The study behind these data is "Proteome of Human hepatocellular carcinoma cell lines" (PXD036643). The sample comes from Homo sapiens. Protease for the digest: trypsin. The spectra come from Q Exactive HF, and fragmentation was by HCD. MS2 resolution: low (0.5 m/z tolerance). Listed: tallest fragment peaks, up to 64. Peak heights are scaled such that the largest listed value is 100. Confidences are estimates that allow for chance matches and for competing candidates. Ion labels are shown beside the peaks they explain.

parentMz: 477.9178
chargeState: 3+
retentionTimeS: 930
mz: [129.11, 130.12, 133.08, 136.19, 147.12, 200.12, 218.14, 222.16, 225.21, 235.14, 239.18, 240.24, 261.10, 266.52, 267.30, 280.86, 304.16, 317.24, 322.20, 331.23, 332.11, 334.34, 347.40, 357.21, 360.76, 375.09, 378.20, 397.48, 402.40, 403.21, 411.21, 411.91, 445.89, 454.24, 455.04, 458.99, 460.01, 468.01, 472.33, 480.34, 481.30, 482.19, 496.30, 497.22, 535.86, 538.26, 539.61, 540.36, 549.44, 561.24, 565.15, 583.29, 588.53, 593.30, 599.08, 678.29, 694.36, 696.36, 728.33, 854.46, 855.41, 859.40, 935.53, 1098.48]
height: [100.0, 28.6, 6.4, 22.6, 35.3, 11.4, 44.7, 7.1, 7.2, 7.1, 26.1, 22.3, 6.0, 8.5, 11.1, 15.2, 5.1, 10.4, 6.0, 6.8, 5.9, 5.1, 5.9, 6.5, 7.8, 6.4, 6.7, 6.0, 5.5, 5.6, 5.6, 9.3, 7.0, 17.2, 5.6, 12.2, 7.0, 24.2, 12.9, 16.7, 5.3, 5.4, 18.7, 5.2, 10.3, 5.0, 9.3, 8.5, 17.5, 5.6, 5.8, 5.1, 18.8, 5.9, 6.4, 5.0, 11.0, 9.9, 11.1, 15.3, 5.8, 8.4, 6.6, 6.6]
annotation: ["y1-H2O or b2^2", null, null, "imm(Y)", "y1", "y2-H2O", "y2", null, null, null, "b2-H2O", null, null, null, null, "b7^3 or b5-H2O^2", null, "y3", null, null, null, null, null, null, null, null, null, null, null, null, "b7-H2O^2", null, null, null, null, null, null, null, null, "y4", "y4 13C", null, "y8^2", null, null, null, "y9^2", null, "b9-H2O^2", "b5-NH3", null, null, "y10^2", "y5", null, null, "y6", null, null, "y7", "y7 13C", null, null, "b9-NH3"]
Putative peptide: QKPSHC[+57.0215]TIYVAK (99%)
Calculated monoisotopic mass: 1430.7340 Da | Mass error: -1.7 ppm | Share of listed intensity explained: 52% | Bond coverage: 10 of 11 | From protein: Leucine--tRNA ligase, cytoplasmic (LARS1, Q9P2J5) | Protein positions: 931-942 | Protein's organism: Homo sapiens | Measured neutral mass: 1430.732 Da | Peptide ends: one end was not made by the enzyme